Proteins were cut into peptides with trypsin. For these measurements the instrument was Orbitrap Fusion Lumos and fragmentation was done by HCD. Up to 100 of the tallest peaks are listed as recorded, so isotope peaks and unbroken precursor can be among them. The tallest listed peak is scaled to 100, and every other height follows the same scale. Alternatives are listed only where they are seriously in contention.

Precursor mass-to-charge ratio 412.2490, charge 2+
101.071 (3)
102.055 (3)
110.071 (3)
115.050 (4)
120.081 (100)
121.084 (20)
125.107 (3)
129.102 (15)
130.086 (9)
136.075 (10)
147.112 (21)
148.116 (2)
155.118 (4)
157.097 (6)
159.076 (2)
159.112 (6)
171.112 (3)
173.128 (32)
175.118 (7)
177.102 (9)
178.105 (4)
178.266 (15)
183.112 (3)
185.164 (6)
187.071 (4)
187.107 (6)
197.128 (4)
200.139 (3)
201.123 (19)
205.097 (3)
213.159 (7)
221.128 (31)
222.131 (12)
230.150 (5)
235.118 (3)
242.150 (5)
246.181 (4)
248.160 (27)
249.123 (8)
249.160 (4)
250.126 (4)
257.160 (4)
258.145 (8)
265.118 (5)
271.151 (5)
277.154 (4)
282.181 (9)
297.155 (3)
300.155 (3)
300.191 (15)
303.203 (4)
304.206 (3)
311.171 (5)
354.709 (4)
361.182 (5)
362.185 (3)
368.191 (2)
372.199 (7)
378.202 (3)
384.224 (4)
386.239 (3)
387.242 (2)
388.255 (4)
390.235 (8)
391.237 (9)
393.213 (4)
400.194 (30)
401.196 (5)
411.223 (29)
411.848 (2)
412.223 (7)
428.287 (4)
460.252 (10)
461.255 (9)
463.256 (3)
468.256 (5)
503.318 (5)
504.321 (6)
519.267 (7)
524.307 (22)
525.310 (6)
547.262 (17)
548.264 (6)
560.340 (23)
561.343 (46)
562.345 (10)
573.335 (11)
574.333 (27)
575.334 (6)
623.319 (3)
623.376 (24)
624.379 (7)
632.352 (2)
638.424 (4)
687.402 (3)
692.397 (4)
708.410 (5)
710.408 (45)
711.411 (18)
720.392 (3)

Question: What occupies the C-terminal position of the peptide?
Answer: Lysine, i.e. K.

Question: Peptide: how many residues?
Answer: Peptide length = 7 residues.

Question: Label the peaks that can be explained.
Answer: 147.112 y(1) +K, 248.160 y(2) +T, 524.307 y(4) +LY, 623.376 y(5) +V, 710.408 y(6) +S, 201.123 b(2) +LS, 300.191 b(3) +V, 129.102 y(1)-H2O, 130.086 y(1)-NH3, 230.150 y(2)-H2O, 393.213 y(3)-H2O, 692.397 y(6)-H2O, 183.112 b(2)-H2O, 282.181 b(3)-H2O, 173.128 a(2), 378.202 LYT internal, 463.256 SVLY internal, 136.075 imm(Y), 148.116 y(1) 13C, 525.310 y(4) 13C, 624.379 y(5) 13C, 711.411 y(6) 13C

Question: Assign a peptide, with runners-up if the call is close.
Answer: LSVLYTK
Probability: 0.99
Probably co-isolated: GGFGLSGVK (2+), giving 115.050 b(2), 246.181 y(2), 303.203 y(3), 390.235 y(4), 503.318 y(5), 560.340 y(6)